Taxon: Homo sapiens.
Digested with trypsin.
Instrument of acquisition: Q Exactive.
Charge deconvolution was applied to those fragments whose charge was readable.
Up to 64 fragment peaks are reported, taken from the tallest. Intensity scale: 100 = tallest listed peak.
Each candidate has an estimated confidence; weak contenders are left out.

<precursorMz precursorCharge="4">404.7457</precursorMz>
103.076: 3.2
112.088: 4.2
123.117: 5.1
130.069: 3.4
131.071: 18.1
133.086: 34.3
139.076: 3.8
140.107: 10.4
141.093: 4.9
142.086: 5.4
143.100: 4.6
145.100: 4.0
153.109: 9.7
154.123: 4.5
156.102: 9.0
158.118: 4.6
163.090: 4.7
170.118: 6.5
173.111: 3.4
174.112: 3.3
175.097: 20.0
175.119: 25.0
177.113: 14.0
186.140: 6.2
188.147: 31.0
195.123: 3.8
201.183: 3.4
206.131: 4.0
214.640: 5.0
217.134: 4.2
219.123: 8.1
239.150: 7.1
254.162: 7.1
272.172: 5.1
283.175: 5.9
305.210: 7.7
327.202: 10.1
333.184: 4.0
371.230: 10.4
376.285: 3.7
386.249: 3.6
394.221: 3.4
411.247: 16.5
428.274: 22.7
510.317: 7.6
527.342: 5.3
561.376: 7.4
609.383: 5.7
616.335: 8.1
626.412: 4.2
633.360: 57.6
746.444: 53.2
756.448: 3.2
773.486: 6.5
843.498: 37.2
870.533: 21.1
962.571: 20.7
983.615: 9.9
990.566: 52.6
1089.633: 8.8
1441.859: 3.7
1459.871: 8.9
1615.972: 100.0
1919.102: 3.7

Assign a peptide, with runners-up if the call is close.
1. (+304.21)-RGDLPFVVPRR - 0.99

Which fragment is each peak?
y1 at 175.12, y3 at 428.27, y3^2 at 214.64, y4 at 527.34, y5 at 626.41, y6 at 773.49, y7 at 870.53, y8 at 983.62, b3 at 633.36, b4 at 746.44, b5 at 843.50, b6 at 990.57, b7 at 1089.63, b10 at 1441.86, y3-NH3 at 411.25, y4-NH3 at 510.32, y5-NH3 at 609.38, y6-NH3 at 756.45, b3-NH3 at 616.34, a6 at 962.57, prec at 1615.97, internal-PR at 254.16, immonium R-NH3 at 112.09, intact tag at 305.21

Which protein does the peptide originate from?
Myosin-9 (MYH9, P35579), residues 1923 to 1933.

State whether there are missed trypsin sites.
2, after R1 and R10.